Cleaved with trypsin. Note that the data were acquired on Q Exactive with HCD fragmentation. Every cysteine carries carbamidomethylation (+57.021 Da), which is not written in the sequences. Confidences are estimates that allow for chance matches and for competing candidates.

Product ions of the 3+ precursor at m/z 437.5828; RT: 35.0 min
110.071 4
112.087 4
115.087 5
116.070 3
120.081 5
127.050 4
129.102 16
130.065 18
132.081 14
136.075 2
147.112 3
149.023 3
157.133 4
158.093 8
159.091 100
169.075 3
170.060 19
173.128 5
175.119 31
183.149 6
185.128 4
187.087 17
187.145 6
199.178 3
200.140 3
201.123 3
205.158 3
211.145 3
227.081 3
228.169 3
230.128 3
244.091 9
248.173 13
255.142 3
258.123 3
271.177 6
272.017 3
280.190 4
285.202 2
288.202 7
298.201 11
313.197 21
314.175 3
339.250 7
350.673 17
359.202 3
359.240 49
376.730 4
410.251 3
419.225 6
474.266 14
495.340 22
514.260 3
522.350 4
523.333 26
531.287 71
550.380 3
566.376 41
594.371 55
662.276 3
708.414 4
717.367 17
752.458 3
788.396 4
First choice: GVRPIAWGDALR - 99%
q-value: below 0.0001 | Neutral mass: 1309.727 Da
What each peak is:
y1 175.12
y2 288.20
y3 359.24
y4 474.27
y5 531.29
y6 717.37
y7 788.40
b3 313.20
b4 410.25
b5 523.33
b6 594.37
y1-NH3 158.09
y2-NH3 271.18
y5-NH3 514.26
y6-NH3 2+ 350.67
a2 129.10
a3 285.20
a5 495.34
a6 566.38
IA-CO internal 157.13
PI-CO internal 183.15
IA internal 185.13
PI internal 211.15
AW-CO internal 230.13
GDA internal 244.09
AW internal 258.12
imm(R-NH3) 112.09
imm(W) 159.09